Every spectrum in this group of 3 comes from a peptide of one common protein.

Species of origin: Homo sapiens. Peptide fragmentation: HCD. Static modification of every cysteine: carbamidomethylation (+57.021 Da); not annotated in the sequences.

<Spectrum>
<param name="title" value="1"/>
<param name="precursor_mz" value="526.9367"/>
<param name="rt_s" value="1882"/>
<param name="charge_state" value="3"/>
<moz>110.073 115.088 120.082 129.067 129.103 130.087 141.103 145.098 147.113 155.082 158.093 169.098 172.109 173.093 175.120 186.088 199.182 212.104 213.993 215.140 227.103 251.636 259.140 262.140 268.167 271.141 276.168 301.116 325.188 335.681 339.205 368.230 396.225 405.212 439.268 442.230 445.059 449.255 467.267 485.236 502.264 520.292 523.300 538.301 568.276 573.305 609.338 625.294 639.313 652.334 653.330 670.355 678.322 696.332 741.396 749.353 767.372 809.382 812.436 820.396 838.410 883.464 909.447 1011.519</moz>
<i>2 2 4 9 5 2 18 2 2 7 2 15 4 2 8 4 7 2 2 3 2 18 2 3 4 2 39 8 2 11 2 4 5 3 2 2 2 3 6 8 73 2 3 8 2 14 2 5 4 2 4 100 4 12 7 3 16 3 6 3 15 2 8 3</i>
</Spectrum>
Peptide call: GAGDPGLGAAAAPAPETR 99%
Assigned peaks: [(175.12, "y1"), (276.17, "y2"), (405.21, "y3"), (502.26, "y4"), (251.64, "y4++"), (573.31, "y5"), (670.36, "y6"), (335.68, "y6++"), (741.40, "y7"), (812.44, "y8"), (883.46, "y9"), (1011.52, "y11"), (129.07, "b2"), (186.09, "b3"), (301.12, "b4"), (568.28, "b7"), (625.29, "b8"), (696.33, "b9"), (767.37, "b10"), (838.41, "b11"), (909.45, "b12"), (259.14, "y2-NH3"), (485.24, "y4-NH3"), (653.33, "y6-NH3"), (678.32, "b9-H2O"), (820.40, "b11-H2O"), (158.09, "a3"), (141.10, "int. AP-CO"), (155.08, "int. PG"), (169.10, "int. AP"), (227.10, "int. PE"), (268.17, "int. PGL"), (271.14, "int. GAAA"), (325.19, "int. PGLG"), (396.23, "int. PGLGA"), (467.27, "int. PGLGAA")]

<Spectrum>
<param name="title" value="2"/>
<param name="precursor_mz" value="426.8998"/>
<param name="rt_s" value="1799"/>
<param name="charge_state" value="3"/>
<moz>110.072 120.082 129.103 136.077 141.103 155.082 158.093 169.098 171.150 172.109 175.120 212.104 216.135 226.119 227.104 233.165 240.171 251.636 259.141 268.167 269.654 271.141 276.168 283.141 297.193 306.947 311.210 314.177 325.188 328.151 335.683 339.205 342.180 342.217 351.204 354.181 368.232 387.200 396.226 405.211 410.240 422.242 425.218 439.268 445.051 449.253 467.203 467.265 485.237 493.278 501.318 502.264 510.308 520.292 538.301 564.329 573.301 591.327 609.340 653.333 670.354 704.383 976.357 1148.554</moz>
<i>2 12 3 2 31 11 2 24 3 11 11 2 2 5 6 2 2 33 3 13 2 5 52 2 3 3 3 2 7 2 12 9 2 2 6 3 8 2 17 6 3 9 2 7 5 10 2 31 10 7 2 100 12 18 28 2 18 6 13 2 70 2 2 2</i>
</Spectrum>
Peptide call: PGLGAAAAPAPETR 99%
Assigned peaks: [(175.12, "y1"), (276.17, "y2"), (405.21, "y3"), (502.26, "y4"), (251.64, "y4++"), (573.30, "y5"), (670.35, "y6"), (335.68, "y6++"), (155.08, "b2"), (268.17, "b3"), (325.19, "b4"), (396.23, "b5"), (467.27, "b6"), (538.30, "b7"), (609.34, "b8"), (158.09, "y1-NH3"), (259.14, "y2-NH3"), (387.20, "y3-H2O"), (485.24, "y4-NH3"), (653.33, "y6-NH3"), (449.25, "b6-H2O"), (520.29, "b7-H2O"), (240.17, "a3"), (297.19, "a4"), (368.23, "a5"), (439.27, "a6"), (510.31, "a7"), (141.10, "int. AP-CO"), (169.10, "int. AP"), (227.10, "int. PE"), (271.14, "int. GAAA"), (328.15, "int. PET")]

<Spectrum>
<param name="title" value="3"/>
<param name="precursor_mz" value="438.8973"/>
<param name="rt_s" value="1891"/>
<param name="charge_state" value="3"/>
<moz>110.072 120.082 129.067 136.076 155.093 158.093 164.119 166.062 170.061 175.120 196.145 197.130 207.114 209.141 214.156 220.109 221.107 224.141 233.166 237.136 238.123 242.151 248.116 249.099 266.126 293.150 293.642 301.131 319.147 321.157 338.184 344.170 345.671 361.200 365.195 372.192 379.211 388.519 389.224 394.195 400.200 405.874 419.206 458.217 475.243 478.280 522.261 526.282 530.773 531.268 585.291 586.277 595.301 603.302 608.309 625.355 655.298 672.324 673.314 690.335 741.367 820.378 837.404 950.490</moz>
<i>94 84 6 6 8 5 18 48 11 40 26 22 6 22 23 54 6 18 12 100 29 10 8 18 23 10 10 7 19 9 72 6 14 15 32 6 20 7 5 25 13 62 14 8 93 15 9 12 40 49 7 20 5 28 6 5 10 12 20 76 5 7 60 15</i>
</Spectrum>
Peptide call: VHQLFSQHYR 99%
Assigned peaks: [(175.12, "y1"), (338.18, "y2"), (475.24, "y3"), (238.12, "y3++"), (603.30, "y4"), (690.34, "y5"), (345.67, "y5++"), (837.40, "y6"), (419.21, "y6++"), (950.49, "y7"), (608.31, "y9++"), (405.87, "y9+++"), (237.14, "b2"), (365.20, "b3"), (478.28, "b4"), (625.36, "b5"), (158.09, "y1-NH3"), (321.16, "y2-NH3"), (458.22, "y3-NH3"), (585.29, "y4-H2O"), (586.28, "y4-NH3"), (293.64, "y4-NH3++"), (672.32, "y5-H2O"), (673.31, "y5-NH3"), (820.38, "y6-NH3"), (530.77, "y8-H2O++"), (531.27, "y8-NH3++"), (209.14, "a2"), (214.16, "int. QL-CO"), (242.15, "int. QL"), (266.13, "int. HQ"), (301.13, "int. HY"), (379.21, "int. HQL"), (526.28, "int. HQLF"), (110.07, "immonium H"), (120.08, "immonium F"), (136.08, "immonium Y")]

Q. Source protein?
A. Ras-related protein Rab-32 (RAB32, Q13637).

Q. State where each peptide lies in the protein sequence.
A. GAGDPGLGAAAAPAPETR (5-22), PGLGAAAAPAPETR (9-22), VHQLFSQHYR (46-55).

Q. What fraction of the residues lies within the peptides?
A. Coverage by residue: 28 of 225 (12%).